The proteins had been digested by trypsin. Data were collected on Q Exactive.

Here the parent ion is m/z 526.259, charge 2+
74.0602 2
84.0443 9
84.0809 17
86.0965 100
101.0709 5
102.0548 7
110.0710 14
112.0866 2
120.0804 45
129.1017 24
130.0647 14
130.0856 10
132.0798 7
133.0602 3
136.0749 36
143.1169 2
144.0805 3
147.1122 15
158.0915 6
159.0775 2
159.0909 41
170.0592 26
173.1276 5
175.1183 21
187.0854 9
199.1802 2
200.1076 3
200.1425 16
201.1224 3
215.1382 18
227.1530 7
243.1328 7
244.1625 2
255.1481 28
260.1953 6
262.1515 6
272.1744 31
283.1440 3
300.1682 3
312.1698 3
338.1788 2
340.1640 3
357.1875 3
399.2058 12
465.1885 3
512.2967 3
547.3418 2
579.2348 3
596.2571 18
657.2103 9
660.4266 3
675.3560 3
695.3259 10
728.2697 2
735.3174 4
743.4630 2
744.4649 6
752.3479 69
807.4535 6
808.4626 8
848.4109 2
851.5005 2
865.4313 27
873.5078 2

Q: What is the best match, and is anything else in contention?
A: WLGVNC[Carbamidomethyl]FR 0.99

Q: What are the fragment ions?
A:
- 175.12: y1
- 596.26: y4
- 695.33: y5
- 752.35: y6
- 865.43: y7
- 300.17: b2
- 357.19: b3
- 158.09: y1-NH3
- 465.19: y3-NH3
- 579.23: y4-NH3
- 735.32: y6-NH3
- 848.41: y7-NH3
- 272.17: a2
- 86.10: Imm-L/I
- 112.09: Imm-R-NH3
- 120.08: Imm-F
- 159.09: Imm-W

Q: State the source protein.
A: Beta-glucuronidase (MEDL_20161, A0A8S3RL32), residues 371 to 378.

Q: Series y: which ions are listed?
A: y1, y4, y5, y6 and y7.

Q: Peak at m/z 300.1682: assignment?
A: The identity of the m/z 300.1682 peak is b2: the first 2 residues (WL), charge 1+.